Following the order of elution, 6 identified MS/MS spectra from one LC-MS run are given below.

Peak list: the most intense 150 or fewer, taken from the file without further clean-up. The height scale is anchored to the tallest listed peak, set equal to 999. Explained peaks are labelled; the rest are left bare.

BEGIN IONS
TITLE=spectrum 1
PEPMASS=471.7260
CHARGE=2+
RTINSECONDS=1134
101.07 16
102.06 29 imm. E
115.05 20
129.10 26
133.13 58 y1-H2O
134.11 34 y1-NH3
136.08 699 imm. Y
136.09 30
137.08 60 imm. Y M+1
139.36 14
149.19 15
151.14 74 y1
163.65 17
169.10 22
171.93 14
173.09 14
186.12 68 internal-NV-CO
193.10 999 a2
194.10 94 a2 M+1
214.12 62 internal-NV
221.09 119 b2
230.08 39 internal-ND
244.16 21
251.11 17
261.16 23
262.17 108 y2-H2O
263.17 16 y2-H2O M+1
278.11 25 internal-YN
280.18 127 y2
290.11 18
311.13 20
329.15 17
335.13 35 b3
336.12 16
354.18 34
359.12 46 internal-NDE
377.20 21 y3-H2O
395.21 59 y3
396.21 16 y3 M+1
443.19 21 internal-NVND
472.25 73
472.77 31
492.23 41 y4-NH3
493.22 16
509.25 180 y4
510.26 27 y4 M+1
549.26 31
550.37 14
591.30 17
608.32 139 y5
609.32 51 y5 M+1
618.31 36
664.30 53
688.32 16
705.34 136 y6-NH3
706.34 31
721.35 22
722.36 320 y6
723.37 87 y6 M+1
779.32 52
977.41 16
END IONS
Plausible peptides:
1. GYNVNDEK[+4.0251], secure
Elemental formula: C39H55[2H]4N11O16
Matched intensity: 83%
Protein's organism: Homo sapiens

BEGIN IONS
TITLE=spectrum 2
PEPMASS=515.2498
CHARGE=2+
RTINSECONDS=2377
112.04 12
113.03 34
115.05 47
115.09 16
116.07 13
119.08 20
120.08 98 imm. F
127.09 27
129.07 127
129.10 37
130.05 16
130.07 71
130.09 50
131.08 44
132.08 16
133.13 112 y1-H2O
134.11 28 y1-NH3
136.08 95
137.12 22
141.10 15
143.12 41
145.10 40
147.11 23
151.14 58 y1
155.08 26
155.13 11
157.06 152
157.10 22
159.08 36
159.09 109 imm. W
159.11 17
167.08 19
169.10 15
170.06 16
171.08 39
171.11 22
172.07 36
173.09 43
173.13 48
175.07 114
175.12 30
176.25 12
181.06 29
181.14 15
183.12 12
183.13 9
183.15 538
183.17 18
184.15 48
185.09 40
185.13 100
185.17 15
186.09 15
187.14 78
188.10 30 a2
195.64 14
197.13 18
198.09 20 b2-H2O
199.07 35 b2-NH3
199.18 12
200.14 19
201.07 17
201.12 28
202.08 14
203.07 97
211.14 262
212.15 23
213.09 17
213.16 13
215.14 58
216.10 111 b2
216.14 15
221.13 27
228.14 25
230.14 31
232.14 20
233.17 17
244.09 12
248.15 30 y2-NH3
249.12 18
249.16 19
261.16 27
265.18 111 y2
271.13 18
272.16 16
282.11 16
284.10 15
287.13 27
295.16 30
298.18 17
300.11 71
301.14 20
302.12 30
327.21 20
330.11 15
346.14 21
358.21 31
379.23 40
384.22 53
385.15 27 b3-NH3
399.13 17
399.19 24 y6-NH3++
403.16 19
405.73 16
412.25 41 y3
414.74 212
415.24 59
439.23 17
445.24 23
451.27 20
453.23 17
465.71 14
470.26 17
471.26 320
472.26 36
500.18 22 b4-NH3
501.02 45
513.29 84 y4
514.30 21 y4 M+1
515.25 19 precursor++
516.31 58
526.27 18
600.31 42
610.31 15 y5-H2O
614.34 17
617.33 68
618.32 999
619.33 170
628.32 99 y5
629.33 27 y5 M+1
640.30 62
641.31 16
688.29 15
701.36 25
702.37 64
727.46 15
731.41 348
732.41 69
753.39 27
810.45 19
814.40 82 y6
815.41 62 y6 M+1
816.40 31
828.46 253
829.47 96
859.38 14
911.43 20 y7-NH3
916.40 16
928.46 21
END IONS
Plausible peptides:
1. TNWDTFNK[+4.0251], secure
Elemental formula: C46H60[2H]4N12O15
Matched intensity: 16%
Protein's organism: Homo sapiens

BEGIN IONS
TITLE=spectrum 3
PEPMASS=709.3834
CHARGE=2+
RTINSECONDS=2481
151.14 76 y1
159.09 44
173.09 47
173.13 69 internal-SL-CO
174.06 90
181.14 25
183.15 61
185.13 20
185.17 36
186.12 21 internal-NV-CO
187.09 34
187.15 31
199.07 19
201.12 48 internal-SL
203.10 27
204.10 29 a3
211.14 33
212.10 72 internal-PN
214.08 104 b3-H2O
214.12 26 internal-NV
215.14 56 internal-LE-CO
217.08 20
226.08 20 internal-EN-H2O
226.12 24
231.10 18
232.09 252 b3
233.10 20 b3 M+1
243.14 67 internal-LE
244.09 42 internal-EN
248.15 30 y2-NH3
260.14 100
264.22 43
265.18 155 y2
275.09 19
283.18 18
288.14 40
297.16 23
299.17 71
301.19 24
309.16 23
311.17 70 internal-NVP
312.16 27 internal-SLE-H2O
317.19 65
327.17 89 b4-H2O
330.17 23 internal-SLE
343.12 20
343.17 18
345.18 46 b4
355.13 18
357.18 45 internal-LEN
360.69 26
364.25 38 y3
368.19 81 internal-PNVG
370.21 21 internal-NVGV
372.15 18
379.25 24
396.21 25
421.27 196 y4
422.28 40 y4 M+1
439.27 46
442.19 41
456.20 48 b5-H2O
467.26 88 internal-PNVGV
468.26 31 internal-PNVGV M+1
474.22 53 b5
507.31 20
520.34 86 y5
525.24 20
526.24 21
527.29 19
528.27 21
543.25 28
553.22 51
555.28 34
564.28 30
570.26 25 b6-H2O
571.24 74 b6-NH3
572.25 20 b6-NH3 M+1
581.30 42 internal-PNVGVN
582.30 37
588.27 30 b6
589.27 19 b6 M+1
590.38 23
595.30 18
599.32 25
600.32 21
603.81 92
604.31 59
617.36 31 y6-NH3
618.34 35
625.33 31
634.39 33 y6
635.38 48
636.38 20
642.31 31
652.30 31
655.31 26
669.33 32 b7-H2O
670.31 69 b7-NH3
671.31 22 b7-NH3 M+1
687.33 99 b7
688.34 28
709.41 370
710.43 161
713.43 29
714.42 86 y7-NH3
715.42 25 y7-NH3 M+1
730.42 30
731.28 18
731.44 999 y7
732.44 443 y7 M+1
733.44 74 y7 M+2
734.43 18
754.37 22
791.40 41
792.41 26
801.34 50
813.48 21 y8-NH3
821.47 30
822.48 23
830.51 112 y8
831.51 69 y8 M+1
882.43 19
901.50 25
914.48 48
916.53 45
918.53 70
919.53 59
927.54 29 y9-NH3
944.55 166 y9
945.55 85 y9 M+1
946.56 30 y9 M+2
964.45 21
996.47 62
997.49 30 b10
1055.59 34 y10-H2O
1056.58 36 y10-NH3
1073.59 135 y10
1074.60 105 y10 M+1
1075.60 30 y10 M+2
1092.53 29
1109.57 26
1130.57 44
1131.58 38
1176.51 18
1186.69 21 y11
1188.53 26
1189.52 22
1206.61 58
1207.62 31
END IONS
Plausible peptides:
1. SGSLENVPNVGVNK[+4.0251], secure
Elemental formula: C59H96[2H]4N18O22
Matched intensity: 60%
Protein's organism: Homo sapiens

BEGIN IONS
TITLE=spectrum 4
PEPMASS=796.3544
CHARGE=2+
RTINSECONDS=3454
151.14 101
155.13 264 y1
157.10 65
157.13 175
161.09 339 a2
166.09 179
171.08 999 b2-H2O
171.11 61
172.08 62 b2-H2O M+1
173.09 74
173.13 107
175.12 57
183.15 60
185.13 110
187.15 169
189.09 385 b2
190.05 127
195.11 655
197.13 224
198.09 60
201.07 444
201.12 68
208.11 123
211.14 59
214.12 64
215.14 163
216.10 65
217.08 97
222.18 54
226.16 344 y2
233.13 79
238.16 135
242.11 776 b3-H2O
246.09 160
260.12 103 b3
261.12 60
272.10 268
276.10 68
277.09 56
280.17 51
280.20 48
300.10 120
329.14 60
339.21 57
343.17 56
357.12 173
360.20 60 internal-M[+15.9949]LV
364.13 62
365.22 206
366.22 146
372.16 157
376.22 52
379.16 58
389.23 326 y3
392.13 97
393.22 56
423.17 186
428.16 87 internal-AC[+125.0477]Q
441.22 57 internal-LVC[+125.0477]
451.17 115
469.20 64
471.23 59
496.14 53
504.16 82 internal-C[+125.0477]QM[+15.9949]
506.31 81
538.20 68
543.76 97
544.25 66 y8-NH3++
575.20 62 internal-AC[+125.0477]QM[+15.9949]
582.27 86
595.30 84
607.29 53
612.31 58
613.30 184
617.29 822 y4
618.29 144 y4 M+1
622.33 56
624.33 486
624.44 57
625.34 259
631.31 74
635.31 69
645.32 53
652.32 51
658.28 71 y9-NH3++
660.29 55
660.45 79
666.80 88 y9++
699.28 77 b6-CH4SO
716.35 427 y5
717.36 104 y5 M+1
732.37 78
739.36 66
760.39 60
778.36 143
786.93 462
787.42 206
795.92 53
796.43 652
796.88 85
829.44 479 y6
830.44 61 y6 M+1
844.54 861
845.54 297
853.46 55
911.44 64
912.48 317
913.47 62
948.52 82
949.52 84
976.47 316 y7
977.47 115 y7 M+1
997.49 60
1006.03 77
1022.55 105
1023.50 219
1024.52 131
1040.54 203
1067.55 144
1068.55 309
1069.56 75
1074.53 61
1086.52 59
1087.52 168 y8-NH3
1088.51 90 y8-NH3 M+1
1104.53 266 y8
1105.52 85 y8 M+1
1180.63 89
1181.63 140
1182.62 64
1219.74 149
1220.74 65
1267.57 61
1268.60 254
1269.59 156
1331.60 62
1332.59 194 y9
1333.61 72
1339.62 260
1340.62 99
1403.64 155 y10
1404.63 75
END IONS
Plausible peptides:
1. STAC[+125.0477]QM[+15.9949]LVC[+125.0477]YAK[+8.0142], probable
Protein's organism: Homo sapiens

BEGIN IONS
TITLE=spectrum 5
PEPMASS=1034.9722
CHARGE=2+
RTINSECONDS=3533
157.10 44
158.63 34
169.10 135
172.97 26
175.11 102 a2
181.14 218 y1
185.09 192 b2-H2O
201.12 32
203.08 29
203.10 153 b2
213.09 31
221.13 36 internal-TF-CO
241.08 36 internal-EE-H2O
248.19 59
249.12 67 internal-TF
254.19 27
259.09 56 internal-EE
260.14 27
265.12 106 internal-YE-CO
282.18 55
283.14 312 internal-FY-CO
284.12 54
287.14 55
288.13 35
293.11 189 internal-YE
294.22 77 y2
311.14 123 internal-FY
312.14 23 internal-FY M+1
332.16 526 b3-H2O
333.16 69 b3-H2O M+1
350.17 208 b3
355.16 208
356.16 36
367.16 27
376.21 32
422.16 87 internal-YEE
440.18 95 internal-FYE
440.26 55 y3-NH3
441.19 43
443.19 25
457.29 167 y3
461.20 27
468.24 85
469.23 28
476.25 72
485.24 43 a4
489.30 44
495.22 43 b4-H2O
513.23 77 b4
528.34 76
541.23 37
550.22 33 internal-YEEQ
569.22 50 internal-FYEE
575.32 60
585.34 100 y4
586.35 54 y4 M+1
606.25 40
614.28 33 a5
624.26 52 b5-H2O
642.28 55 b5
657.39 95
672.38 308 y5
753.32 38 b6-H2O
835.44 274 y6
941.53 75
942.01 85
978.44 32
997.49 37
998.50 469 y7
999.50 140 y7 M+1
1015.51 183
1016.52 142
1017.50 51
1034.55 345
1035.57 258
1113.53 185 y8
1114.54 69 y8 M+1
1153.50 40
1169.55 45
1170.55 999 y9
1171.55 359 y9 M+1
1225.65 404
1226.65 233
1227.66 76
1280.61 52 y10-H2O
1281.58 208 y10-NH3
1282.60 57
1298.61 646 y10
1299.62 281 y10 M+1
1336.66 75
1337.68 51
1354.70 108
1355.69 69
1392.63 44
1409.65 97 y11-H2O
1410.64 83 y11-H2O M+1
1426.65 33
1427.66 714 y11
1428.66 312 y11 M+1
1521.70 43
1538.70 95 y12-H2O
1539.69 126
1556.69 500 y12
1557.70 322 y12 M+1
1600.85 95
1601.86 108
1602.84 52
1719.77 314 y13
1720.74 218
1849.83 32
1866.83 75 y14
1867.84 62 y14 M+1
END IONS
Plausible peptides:
1. TTFYEEQGDYYSQYIR[+6.0201], secure
Elemental formula: C88[13C]6H127N21O32
Matched intensity: 68%
Protein's organism: Homo sapiens

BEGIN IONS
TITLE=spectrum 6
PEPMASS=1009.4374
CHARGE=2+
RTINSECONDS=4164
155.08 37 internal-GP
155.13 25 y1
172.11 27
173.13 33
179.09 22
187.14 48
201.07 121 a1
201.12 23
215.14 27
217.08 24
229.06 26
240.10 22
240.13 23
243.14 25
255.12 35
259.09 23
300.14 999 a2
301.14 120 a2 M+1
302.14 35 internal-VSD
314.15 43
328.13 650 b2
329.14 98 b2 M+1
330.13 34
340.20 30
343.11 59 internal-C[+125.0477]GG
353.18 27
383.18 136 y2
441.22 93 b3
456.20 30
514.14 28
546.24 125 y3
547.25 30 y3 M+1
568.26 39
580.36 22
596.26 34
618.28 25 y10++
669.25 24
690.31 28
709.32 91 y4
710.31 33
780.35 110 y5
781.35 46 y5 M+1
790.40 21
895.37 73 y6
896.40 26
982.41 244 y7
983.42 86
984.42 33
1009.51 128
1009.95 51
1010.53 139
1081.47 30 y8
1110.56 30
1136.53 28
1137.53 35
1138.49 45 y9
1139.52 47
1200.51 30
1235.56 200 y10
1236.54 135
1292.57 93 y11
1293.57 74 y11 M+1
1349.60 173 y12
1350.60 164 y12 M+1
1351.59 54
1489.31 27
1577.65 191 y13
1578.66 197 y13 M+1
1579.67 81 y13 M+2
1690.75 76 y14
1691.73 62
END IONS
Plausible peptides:
1. C[+125.0477]VIC[+125.0477]GGPGVSDAYYC[+125.0477]K[+8.0142], probable
Protein's organism: Homo sapiens

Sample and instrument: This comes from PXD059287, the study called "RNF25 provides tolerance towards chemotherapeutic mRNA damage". Species: Homo sapiens. SILAC HAP1 lysates (RIPA, 500 mM NaCl, sonication) pooled 1:1:1, acetone precipitated, trypsin digested; diGly antibody or TiO2 enrichment, SCX fractionation, StageTips; nanoLC C18 55 cm, DDA top15 HCD on Orbitrap. Sample details: strain: HAP1; material: cells; dose: 5 µM; time: 4 hours; extract: diGly (ubiquitin remnant) peptide enrichment. Proteins were subjected to digestion with trypsin. Run on Q Exactive Plus, fragmented with HCD.